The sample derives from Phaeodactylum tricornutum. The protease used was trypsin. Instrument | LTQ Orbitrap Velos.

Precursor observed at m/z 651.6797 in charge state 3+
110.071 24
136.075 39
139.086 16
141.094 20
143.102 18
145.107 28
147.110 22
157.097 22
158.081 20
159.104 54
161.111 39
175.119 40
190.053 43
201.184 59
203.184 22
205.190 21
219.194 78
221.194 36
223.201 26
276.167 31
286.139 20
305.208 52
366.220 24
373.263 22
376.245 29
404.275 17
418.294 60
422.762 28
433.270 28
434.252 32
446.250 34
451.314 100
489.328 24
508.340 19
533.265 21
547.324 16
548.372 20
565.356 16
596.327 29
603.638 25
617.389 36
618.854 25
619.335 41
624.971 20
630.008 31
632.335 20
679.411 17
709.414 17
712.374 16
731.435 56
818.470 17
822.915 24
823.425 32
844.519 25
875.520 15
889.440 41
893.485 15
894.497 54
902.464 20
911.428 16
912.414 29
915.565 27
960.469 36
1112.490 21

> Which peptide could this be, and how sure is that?
[+304.2054]-QYLGQVAGAEVAAN[+0.9840]TR (prob. 0.90)

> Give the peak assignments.
Y immonium (136.08); y1 (175.12); y2 (276.17); b1 (433.27); y5 (533.27); b2 (596.33); y6 (632.34); b3 (709.41); y9 (889.44); b5 (894.50); y10 (960.47)

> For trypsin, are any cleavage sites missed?
Count: 0.

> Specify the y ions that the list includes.
y1, y2, y5, y6, y9 and y10.

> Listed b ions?
b1, b2, b3 and b5.